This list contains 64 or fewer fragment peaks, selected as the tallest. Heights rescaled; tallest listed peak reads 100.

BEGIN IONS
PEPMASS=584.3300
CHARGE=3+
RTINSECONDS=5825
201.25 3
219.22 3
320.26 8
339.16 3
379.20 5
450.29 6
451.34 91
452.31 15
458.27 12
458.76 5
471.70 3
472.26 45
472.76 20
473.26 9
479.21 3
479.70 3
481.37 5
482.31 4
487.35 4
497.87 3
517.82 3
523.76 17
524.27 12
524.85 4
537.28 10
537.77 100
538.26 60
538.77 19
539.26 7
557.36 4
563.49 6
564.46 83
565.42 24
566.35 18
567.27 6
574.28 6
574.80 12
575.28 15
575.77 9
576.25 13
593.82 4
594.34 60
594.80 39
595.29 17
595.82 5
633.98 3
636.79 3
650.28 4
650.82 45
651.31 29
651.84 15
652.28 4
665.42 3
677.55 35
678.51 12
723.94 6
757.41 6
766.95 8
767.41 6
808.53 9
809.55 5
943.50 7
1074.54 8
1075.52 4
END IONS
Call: [iTRAQ8plex]-HDEAWMILK[iTRAQ8plex] (very strong)
Modified residues: an iTRAQ 8-plex tag on the N-terminus and an iTRAQ 8-plex tag on K9
Chemical formula: C66[13C]14H127N19[15N]2O20S
Calculated monoisotopic mass: 1749.9697 Da
Share of listed intensity explained: 55%
Bond coverage: 6 of 8
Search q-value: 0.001
Fragment matches: b4++ = 379.20, y1 = 451.34, y1 13C = 452.31, b5++ = 472.26, y5++ = 497.87, b6++ = 537.77, b2 = 557.36, y2 = 564.46, y2 13C = 565.42, b7++ = 594.34, b8++ = 650.82, y3 = 677.55, y3 13C = 678.51, b4 = 757.41, y4 = 808.53, y4 13C = 809.55, b5 = 943.50, b6 = 1074.54, b6 13C = 1075.52

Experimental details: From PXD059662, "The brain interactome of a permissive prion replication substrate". The sample was obtained from Mus musculus. Recorded for this sample: material: brain; treatment: in vivo formaldehyde crosslinking (transcardiac perfusion); extract: anti-PrP immunoprecipitation eluate (HuM-D18 Fab), tryptic peptides. Proteins were subjected to digestion with trypsin. Setup: Orbitrap Fusion, CID. Fragment masses are of low resolution, good to about 0.5 m/z.